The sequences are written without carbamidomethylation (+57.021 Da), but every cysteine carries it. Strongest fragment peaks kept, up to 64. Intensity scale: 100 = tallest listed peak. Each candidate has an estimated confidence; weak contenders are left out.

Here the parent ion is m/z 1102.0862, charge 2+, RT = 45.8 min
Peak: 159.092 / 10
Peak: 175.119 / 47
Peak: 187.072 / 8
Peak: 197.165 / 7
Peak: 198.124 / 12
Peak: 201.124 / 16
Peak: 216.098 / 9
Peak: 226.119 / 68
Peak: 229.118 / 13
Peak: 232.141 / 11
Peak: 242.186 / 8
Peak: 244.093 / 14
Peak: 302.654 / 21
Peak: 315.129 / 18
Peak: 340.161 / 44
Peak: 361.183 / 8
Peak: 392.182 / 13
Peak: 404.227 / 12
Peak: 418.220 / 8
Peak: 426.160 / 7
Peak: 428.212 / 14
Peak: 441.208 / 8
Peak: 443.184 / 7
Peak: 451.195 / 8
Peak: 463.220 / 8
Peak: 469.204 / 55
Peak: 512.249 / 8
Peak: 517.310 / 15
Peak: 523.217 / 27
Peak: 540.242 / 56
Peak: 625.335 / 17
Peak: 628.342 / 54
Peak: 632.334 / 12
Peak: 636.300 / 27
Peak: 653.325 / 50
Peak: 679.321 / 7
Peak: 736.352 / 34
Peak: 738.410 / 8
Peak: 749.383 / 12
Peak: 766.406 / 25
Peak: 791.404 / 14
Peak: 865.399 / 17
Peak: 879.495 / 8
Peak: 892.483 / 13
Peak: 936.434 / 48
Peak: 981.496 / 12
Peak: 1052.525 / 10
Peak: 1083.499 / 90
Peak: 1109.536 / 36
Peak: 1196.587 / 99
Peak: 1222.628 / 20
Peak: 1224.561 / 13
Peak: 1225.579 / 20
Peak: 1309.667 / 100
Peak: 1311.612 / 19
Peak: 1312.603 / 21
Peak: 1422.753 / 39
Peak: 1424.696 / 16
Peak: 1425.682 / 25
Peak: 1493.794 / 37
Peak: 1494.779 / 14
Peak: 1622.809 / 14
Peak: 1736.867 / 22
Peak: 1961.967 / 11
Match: KIPQNEAIIIFAEGNFWGR
Probability correct: 0.99
Modifications: none; Molecular formula: C103H155N27O27; Explained intensity: 62%; Backbone bonds with an ion: 14 of 18; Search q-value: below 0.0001; Protein: Ornithine aminotransferase (EmuJ_001032200, U6I0U1); Residues: 134-152; Taxon: Echinococcus multilocularis
Peak assignments:
Peak: 159.092 / 10 [imm(W)]
Peak: 175.119 / 47 [y1]
Peak: 187.072 / 8 [int. EG]
Peak: 197.165 / 7 [unknown]
Peak: 198.124 / 12 [int. PQ-CO]
Peak: 201.124 / 16 [unknown]
Peak: 216.098 / 9 [int. NE-CO]
Peak: 226.119 / 68 [int. PQ]
Peak: 229.118 / 13 [unknown]
Peak: 232.141 / 11 [y2]
Peak: 242.186 / 8 [b2]
Peak: 244.093 / 14 [int. NE]
Peak: 302.654 / 21 [unknown]
Peak: 315.129 / 18 [int. NEA]
Peak: 340.161 / 44 [int. PQN]
Peak: 361.183 / 8 [unknown]
Peak: 392.182 / 13 [unknown]
Peak: 404.227 / 12 [unknown]
Peak: 418.220 / 8 [y3]
Peak: 426.160 / 7 [unknown]
Peak: 428.212 / 14 [int. NEAI]
Peak: 441.208 / 8 [unknown]
Peak: 443.184 / 7 [unknown]
Peak: 451.195 / 8 [unknown]
Peak: 463.220 / 8 [unknown]
Peak: 469.204 / 55 [int. PQNE]
Peak: 512.249 / 8 [unknown]
Peak: 517.310 / 15 [unknown]
Peak: 523.217 / 27 [unknown]
Peak: 540.242 / 56 [int. PQNEA]
Peak: 625.335 / 17 [unknown]
Peak: 628.342 / 54 [unknown]
Peak: 632.334 / 12 [unknown]
Peak: 636.300 / 27 [unknown]
Peak: 653.325 / 50 [int. PQNEAI]
Peak: 679.321 / 7 [y5]
Peak: 736.352 / 34 [y6]
Peak: 738.410 / 8 [unknown]
Peak: 749.383 / 12 [unknown]
Peak: 766.406 / 25 [unknown]
Peak: 791.404 / 14 [unknown]
Peak: 865.399 / 17 [y7]
Peak: 879.495 / 8 [unknown]
Peak: 892.483 / 13 [unknown]
Peak: 936.434 / 48 [y8]
Peak: 981.496 / 12 [y17^2+]
Peak: 1052.525 / 10 [unknown]
Peak: 1083.499 / 90 [y9]
Peak: 1109.536 / 36 [unknown]
Peak: 1196.587 / 99 [y10]
Peak: 1222.628 / 20 [unknown]
Peak: 1224.561 / 13 [unknown]
Peak: 1225.579 / 20 [unknown]
Peak: 1309.667 / 100 [y11]
Peak: 1311.612 / 19 [unknown]
Peak: 1312.603 / 21 [unknown]
Peak: 1422.753 / 39 [y12]
Peak: 1424.696 / 16 [unknown]
Peak: 1425.682 / 25 [unknown]
Peak: 1493.794 / 37 [y13]
Peak: 1494.779 / 14 [unknown]
Peak: 1622.809 / 14 [unknown]
Peak: 1736.867 / 22 [y15]
Peak: 1961.967 / 11 [y17]

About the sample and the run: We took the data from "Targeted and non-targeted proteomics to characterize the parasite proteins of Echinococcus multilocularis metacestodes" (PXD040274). In terms of species, the sample is from Echinococcus multilocularis. The sample: material: metacestode vesicle tissue; method: nanoLC C18, Q Exactive, data-dependent label-free. Enzymatic digestion was performed using trypsin. These are HCD spectra.